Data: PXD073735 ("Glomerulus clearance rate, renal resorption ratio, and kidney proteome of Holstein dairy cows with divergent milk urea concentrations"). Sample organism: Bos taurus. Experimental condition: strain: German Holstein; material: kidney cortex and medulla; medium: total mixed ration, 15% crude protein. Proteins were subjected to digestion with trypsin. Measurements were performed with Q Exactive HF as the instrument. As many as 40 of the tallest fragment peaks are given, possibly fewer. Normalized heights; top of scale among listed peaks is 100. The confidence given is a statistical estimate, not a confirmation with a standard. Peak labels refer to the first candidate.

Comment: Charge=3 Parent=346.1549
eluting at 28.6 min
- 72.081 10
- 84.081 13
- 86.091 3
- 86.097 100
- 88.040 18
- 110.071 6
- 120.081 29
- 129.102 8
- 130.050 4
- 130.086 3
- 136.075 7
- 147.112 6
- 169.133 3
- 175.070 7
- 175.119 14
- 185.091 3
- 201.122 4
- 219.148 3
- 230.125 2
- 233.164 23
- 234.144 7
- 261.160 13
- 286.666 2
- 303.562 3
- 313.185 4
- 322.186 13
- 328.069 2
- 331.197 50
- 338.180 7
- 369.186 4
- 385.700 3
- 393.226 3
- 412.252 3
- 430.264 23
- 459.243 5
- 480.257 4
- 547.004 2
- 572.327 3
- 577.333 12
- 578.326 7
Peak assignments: 175.12 y1 +R | 322.19 y2 +F | 459.24 y3 +H | 230.13 y3++ | 572.33 y4 +I | 286.67 y4++ | 88.04 a1 | 175.07 a2 | 86.10 imm(L/I) | 110.07 imm(H) | 120.08 imm(F)
Ranking:
1. DSDM(ox)IHFR (0.95)
Elemental formula: C43H65N13O15S; Monoisotopic mass: 1035.4444 Da; Precursor error: -1.5 ppm; Backbone bonds with an ion: 4 of 7; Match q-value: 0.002; Source protein: Vacuolar protein sorting 13 homolog C (VPS13C, E1BPX1); Measured neutral mass: 1035.443 Da; Order taken from the database: D1-M4